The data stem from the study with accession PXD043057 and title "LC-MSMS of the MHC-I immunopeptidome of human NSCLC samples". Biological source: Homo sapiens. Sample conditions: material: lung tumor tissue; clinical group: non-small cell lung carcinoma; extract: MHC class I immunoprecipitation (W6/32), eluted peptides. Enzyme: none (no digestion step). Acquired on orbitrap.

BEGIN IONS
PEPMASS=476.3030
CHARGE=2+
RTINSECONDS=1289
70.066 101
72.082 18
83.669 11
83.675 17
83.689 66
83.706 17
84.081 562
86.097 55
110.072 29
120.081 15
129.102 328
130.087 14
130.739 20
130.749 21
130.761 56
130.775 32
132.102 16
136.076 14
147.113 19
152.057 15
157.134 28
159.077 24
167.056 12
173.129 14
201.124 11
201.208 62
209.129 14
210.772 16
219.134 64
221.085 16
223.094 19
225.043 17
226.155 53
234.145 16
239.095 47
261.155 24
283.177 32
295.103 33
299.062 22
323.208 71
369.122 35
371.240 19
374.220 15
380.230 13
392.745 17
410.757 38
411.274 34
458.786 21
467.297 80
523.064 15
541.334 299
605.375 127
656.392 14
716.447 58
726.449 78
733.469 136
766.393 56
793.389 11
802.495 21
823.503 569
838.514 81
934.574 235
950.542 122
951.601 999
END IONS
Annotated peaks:
y1 +L 132.10
y6 541.33
y8 +GK 726.45
y9 +P 823.50
b2 +KP 226.16
b3 +G 283.18
b4 +K 411.27
b9(2+) 410.76
b2-NH3 209.13
b9-H2O 802.50
parent-H2O(2+) 467.30
parent 951.60
immonium P 70.07
immonium V 72.08
immonium K-NH3 84.08
immonium L/I 86.10
Best candidate: KPGKVPGVGL
Conf.: probable, 90%
Other possibilities: none in contention
Theoretical neutral mass: 950.5913 Da
Error: +0.2 ppm
Matched intensity: 58%
Bonds covered: 5 of 9
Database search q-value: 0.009
Organism: Homo sapiens
Measured neutral mass: 950.591 Da